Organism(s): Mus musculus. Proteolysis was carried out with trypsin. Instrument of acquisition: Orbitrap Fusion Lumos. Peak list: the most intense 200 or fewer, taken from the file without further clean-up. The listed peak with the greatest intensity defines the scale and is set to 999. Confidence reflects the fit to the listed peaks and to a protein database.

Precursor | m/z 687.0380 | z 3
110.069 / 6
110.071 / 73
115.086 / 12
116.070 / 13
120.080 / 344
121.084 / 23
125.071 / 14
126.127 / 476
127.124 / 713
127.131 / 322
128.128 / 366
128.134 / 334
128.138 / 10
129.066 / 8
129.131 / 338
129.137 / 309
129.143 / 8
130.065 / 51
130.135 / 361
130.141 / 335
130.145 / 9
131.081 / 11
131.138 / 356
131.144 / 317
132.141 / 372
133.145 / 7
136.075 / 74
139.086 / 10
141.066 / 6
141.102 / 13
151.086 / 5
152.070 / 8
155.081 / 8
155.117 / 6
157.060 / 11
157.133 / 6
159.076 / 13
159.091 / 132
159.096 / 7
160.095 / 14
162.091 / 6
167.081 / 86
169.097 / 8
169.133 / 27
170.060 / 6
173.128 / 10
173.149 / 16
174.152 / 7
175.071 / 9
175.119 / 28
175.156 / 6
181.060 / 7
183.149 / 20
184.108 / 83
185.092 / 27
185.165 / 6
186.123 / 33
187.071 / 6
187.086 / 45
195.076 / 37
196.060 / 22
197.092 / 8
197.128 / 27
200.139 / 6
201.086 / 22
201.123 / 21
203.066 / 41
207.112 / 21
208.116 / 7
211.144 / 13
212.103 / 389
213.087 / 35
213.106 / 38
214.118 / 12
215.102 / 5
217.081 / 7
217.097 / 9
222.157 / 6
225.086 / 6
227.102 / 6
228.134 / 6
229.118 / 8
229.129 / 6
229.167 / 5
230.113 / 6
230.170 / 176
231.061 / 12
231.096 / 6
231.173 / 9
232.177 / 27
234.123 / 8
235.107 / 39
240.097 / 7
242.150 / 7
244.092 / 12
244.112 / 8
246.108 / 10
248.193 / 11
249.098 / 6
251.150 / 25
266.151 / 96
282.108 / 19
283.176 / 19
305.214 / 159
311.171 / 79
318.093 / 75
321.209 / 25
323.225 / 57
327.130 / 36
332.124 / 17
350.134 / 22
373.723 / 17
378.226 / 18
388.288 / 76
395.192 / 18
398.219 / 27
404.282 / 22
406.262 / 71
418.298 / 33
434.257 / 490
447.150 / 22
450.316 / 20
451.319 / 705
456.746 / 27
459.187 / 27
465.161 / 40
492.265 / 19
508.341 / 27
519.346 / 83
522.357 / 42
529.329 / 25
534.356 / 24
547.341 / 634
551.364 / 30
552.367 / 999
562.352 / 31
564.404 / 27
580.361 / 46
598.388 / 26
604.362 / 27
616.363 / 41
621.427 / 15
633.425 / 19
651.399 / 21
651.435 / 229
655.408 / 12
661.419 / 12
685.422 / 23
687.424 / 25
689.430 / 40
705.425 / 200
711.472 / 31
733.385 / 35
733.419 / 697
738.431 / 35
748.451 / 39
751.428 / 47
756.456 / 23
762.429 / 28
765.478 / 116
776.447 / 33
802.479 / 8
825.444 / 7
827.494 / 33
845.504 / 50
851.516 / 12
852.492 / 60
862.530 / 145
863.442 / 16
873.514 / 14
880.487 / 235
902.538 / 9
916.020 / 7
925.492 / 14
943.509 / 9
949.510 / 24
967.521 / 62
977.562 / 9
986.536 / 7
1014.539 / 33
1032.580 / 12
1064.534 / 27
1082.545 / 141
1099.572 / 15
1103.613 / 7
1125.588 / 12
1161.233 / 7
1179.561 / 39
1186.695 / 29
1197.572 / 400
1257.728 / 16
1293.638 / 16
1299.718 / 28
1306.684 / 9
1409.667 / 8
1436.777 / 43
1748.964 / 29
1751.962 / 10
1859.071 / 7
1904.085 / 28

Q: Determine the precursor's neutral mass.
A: Subtract 1.00728 from the m/z and multiply the result by 3: 2058.092 Da.

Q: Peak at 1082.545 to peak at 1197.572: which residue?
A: They sit 115.027 apart, and that matches aspartate (D) (residue mass 115.027).

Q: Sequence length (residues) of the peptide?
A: The peptide has 12 residues.

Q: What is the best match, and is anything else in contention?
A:
- [TMTpro]-ELWFSDDPNVTK[TMTpro] (0.99)

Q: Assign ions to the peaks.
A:
| m/z | ion |
|---|---|
| 451.319 | y1 |
| 552.367 | y2 |
| 651.435 | y3 |
| 765.478 | y4 |
| 862.530 | y5 |
| 977.562 | y6 |
| 434.257 | b1 |
| 547.341 | b2 |
| 733.419 | b3 |
| 880.487 | b4 |
| 967.521 | b5 |
| 1082.545 | b6 |
| 1197.572 | b7 |
| 534.356 | y2-H2O |
| 633.425 | y3-H2O |
| 748.451 | y4-NH3 |
| 845.504 | y5-NH3 |
| 529.329 | b2-H2O |
| 949.510 | b5-H2O |
| 1064.534 | b6-H2O |
| 1179.561 | b7-H2O |
| 406.262 | a1 |
| 519.346 | a2 |
| 705.425 | a3 |
| 852.492 | a4 |
| 173.128 | int(VT-CO) |
| 175.071 | int(SD-CO) |
| 184.108 | int(PN-CO) |
| 185.092 | int(DP-CO) |
| 186.123 | int(NV-CO) |
| 201.123 | int(VT) |
| 203.066 | int(SD) |
| 207.112 | int(FS-CO) |
| 212.103 | int(PN) |
| 213.087 | int(DP) |
| 214.118 | int(NV) |
| 217.097 | int(FS-H2O) |
| 231.061 | int(DD) |
| 235.107 | int(FS) |
| 311.171 | int(PNV) |
| 318.093 | int(SDD) |
| 327.130 | int(DPN) |
| 332.124 | int(FSD-H2O) |
| 350.134 | int(FSD) |
| 465.161 | int(FSDD) |
| 120.080 | Imm-F |
| 159.091 | Imm-W |
| 305.214 | cleaved tag |
| 126.127 | reporter ion |
| 127.124 | reporter ion |
| 127.131 | reporter ion |
| 128.128 | reporter ion |
| 128.134 | reporter ion |
| 128.138 | reporter ion |
| 129.131 | reporter ion |
| 129.137 | reporter ion |
| 129.143 | reporter ion |
| 130.135 | reporter ion |
| 130.141 | reporter ion |
| 130.145 | reporter ion |
| 131.138 | reporter ion |
| 131.144 | reporter ion |
| 132.141 | reporter ion |
| 133.145 | reporter ion |
| 121.084 | Imm-F iso1 |
| 160.095 | Imm-W iso1 |
| 208.116 | int(FS-CO) iso1 |
| 213.106 | int(PN) iso1 |

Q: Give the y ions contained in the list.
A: y1, y2, y3, y4, y5 and y6.

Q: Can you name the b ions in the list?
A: b1, b2, b3, b4, b5, b6 and b7.

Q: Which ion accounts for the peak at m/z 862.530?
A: The peak at m/z 862.530 is assigned to y5, which represents the last 5 residues (PNVTK), charge 1+.

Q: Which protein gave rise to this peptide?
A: Apoptosis-inducing factor 1, mitochondrial (Aifm1, Q9Z0X1), residues 177 to 188.